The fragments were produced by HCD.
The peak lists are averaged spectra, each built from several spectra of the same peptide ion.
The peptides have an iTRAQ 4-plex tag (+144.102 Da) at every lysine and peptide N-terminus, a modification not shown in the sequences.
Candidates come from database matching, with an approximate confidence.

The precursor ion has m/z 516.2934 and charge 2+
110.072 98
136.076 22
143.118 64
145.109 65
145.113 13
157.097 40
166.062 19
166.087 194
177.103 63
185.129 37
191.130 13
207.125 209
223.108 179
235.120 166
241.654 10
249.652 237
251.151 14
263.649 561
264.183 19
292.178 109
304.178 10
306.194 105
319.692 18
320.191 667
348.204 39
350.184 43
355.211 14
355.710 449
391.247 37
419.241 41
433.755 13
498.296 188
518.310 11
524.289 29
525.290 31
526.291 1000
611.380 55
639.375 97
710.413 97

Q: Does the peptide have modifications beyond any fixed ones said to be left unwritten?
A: The answer is no.

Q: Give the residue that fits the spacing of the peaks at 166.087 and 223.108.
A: A difference of 57.021 is observed; it matches glycine (G), residue mass 57.021.

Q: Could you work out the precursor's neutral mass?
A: M = (m/z − 1.00728) × 2 = 1030.572 Da.

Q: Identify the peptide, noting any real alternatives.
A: FPHLAVGF [99%]

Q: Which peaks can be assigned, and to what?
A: 166.087 [y1] | 223.108 [y2] | 292.178 [b1] | 526.291 [b3] | 639.375 [b4] | 320.191 [b4^2+] | 710.413 [b5] | 355.710 [b5^2+] | 433.755 [b7^2+] | 264.183 [a1] | 498.296 [a3] | 611.380 [a4] | 157.097 [internal VG] | 185.129 [internal LA] | 207.125 [internal PH-CO] | 235.120 [internal PH] | 251.151 [internal HL] | 348.204 [internal PHL] | 419.241 [internal PHLA] | 518.310 [internal PHLAV] | 110.072 [imm. H] | 145.109 [intact tag]

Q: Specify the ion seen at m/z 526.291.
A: m/z 526.291 = b3; the first 3 residues (FPH), charge 1+.

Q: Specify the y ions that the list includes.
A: y1 and y2.

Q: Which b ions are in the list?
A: b1, b3, b4, b5 and b7.